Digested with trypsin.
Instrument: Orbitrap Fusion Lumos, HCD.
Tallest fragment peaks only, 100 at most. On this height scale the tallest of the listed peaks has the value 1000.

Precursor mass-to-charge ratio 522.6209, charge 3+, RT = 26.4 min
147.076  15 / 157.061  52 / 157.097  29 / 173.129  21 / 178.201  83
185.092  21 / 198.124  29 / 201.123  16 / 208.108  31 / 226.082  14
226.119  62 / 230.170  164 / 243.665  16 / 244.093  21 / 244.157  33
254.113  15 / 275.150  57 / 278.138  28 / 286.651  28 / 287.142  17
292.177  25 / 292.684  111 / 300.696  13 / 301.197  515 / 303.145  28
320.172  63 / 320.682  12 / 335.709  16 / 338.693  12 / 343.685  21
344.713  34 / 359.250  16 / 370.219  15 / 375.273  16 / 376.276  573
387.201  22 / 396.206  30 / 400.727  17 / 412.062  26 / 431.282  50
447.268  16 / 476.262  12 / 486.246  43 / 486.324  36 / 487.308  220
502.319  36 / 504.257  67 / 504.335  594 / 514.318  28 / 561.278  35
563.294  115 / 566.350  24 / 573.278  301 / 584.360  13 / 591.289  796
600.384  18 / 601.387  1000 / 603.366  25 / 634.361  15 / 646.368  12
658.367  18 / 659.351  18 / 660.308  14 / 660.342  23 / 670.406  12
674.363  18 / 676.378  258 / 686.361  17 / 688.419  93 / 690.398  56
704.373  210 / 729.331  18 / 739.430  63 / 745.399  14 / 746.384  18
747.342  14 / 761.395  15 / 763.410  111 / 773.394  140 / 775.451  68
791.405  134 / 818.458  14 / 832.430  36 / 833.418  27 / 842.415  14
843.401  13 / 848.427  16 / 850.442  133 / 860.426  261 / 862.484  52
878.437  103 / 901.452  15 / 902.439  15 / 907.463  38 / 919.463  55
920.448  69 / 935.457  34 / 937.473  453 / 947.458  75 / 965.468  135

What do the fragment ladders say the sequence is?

With m/z 522.6209 and charge 3+, the precursor has a neutral mass of 1564.841 Da.

y series from the C-terminal end, starting value H2O + H+ (19.018):
y1 376.276: +357.258 = K(+229.16)
y2 504.335: +128.059 = Q
y3 601.387: +97.052 = P
y4 688.419: +87.032 = S
y5 775.451: +87.032 = S
y6 862.484: +87.033 = S
Step from the last y ion to MH+: 703.36 = a stretch of undetermined residues

In the b series, reading runs from the N-terminus and begins at a proton (1.007):
b2 320.172: +319.165 = possibly R + Y
b4 504.257: +184.085 = possibly P + S
b5 591.289: +87.032 = S
b6 704.373: +113.084 = L/I
b7 791.405: +87.032 = S
b8 878.437: +87.032 = S
b9 965.468: +87.031 = S
MH+ minus water minus the last b ion: 582.37 = a stretch of undetermined residues

These singly charged ions give only part of the sequence: {319.165}{184.085}SLSSSPQK[TMT6plex]. Mass does not tell L from I, so L stands for either.

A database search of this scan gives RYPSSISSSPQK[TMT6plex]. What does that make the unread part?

319.165 Da is RY, whose residues add up to 319.164.
184.085 Da is PS, whose residues add up to 184.085.
Peptide mass: 1564.841 Da (calculated).

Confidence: 99%
Ion assignments:
  376.28 y1
  504.34 y2
  601.39 y3
  301.20 y3 2+
  688.42 y4
  344.71 y4 2+
  775.45 y5
  862.48 y6
  320.17 b2
  504.26 b4
  591.29 b5
  704.37 b6
  791.41 b7
  396.21 b7 2+
  878.44 b8
  965.47 b9
  359.25 y1-NH3
  486.32 y2-H2O
  487.31 y2-NH3
  244.16 y2-NH3 2+
  584.36 y3-NH3
  292.68 y3-NH3 2+
  670.41 y4-H2O
  335.71 y4-H2O 2+
  303.15 b2-NH3
  486.25 b4-H2O
  573.28 b5-H2O
  287.14 b5-H2O 2+
  686.36 b6-H2O
  343.69 b6-H2O 2+
  773.39 b7-H2O
  387.20 b7-H2O 2+
  860.43 b8-H2O
  947.46 b9-H2O
  292.18 a2
  476.26 a4
  563.29 a5
  676.38 a6
  763.41 a7
  850.44 a8
  937.47 a9
  157.10 PS-CO internal
  173.13 SI-CO internal
  185.09 PS internal
  198.12 PQ-CO internal
  201.12 SI internal
  226.12 PQ internal
  230.17 cleaved tag